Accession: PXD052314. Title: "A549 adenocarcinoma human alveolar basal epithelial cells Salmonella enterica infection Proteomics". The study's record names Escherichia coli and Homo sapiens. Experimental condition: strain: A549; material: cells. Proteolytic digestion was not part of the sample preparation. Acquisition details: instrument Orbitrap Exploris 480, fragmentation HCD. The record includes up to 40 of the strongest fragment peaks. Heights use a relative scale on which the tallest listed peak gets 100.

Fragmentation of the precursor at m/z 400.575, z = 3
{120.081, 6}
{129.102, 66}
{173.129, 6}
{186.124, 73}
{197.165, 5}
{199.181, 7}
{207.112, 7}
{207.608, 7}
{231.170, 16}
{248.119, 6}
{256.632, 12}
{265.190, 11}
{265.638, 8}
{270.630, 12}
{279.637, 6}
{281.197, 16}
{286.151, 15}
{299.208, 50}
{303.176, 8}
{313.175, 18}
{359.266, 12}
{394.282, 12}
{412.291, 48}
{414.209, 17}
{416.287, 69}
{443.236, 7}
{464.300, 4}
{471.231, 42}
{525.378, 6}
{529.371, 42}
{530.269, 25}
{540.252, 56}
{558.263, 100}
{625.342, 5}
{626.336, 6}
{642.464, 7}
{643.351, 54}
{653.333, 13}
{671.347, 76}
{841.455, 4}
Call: REQGSLLGKLV
Estimated confidence: 0.99
Modified residues: none; Molecular formula: C52H94N16O16; From protein: Multifunctional protein CAD (CAD, P27708); Position in protein: 129-139; Measured neutral mass: 1198.703 Da
Explained peaks:
186.124 → int(GK)
207.608 → b3(2+)
231.170 → y2
265.190 → y5(2+)
270.630 → b5-H2O(2+)
279.637 → b5(2+)
286.151 → b2
299.208 → int(LGK)
359.266 → y3
412.291 → int(LLGK)
414.209 → b3
416.287 → y4
443.236 → a4
471.231 → b4
529.371 → y5
530.269 → a5
540.252 → b5-H2O
558.263 → b5
643.351 → a6
653.333 → b6-H2O
671.347 → b6
841.455 → b8